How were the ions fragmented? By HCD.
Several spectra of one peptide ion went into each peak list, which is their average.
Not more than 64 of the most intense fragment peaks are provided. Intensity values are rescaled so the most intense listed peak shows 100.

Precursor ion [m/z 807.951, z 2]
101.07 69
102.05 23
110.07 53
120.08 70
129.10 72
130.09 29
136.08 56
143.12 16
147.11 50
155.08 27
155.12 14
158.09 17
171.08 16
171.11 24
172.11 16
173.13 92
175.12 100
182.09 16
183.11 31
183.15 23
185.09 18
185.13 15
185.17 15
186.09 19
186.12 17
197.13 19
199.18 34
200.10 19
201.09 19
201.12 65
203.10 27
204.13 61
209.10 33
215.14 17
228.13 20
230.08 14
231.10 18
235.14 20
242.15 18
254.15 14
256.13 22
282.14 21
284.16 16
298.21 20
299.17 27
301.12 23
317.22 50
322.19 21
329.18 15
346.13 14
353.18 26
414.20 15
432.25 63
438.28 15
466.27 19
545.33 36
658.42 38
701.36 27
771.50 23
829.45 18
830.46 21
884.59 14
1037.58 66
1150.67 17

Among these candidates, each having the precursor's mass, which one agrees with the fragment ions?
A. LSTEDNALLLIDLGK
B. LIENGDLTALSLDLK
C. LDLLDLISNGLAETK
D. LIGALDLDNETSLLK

A fits best.

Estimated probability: 99%
Peaks accounted for: 102.05 -> imm E | 129.10 -> y1-18 | 130.09 -> y1-17 | 147.11 -> y1 | 173.13 -> a2 | 183.11 -> b2-18 | 186.12 -> y2-18 | 201.12 -> b2 | 204.13 -> y2 | 284.16 -> b3-18 | 298.21 -> internal ALL | 299.17 -> internal NAL | 301.12 -> internal DNA | 317.22 -> y3 | 346.13 -> internal TED | 414.20 -> internal DNAL | 432.25 -> y4 | 545.33 -> y5 | 658.42 -> y6 | 771.50 -> y7 | 884.59 -> y8